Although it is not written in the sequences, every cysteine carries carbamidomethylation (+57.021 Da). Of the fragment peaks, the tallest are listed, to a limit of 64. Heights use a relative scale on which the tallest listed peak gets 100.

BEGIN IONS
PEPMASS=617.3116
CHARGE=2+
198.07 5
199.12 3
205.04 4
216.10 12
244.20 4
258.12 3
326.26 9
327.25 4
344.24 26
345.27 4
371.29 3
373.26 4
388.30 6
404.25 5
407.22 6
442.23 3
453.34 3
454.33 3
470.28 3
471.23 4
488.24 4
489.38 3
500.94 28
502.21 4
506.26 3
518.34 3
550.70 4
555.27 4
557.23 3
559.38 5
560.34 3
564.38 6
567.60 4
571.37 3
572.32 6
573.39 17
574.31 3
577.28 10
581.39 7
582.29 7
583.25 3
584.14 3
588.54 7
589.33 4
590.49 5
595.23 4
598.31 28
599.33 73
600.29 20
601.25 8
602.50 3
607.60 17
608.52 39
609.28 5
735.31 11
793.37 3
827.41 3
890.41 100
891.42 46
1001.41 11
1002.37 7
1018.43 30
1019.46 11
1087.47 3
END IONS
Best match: SKQPSEAVMEK (almost certain, 99%)
Modifications: none
Formula: C51H88N14O19S
Intensity explained: 53%
Observed mass: 1232.609 Da
Marked peaks: 198.07 = b2-H2O; 216.10 = b2; 258.12 = y2-H2O; 326.26 = b3-H2O; 344.24 = b3; 407.22 = y3; 488.24 = y4-H2O; 500.94 = y9-H2O++; 506.26 = y4; 577.28 = y5; 608.52 = prec-H2O++; 793.37 = y7; 827.41 = b8; 890.41 = y8; 891.42 = y8 M+1; 1001.41 = y9-NH3; 1002.37 = y9-NH3 M+1; 1018.43 = y9; 1019.46 = y9 M+1; 1087.47 = b10

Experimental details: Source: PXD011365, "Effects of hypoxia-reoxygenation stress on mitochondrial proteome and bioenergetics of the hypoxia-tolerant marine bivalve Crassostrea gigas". The sample was sourced from Magallana gigas. Protein cleavage by trypsin. Fragment masses are of low resolution, good to about 0.5 m/z.